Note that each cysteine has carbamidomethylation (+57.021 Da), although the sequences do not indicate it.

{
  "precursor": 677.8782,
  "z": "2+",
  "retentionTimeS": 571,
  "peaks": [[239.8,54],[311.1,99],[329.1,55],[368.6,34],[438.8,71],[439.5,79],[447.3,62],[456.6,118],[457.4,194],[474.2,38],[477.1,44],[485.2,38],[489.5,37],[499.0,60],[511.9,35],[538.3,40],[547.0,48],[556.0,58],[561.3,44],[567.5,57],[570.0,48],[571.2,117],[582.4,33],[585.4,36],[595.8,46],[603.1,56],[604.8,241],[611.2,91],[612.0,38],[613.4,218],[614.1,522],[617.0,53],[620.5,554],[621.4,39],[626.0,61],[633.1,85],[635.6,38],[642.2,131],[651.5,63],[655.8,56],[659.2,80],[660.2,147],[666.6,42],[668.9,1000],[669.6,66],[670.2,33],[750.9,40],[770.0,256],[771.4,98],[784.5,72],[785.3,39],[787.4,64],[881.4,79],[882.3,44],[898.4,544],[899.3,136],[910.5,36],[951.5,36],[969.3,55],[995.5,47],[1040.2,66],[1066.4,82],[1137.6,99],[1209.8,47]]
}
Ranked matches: {"DAIRDAQKPAAAK": "almost certain"}
PTMs: none
Share of listed intensity explained: 46%
Stretches of unproven order: A2-D5
Annotated peaks:
668.9,parent-H2O(2+)
620.5,y12(2+)
898.4,b8
604.8,b12(2+)
457.4,y5
642.2,b6
571.2,b5
1137.6,b11
611.2,y12-H2O(2+)
1066.4,b10
784.5,y8
995.5,b9
785.3,y8 M+1
585.4,y6

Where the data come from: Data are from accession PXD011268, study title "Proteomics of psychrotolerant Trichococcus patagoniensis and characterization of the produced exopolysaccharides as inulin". The analysed material came from Trichococcus patagoniensis. Sample conditions: strain: DSM 18806T; material: cells; treatment: growth at 0 °C; extract: French press lysate, in-gel tryptic digest; fraction: gel slice b. Digested with trypsin. Fragmentation: CID; instrument: LTQ Orbitrap. Fragment tolerance: 0.5 m/z.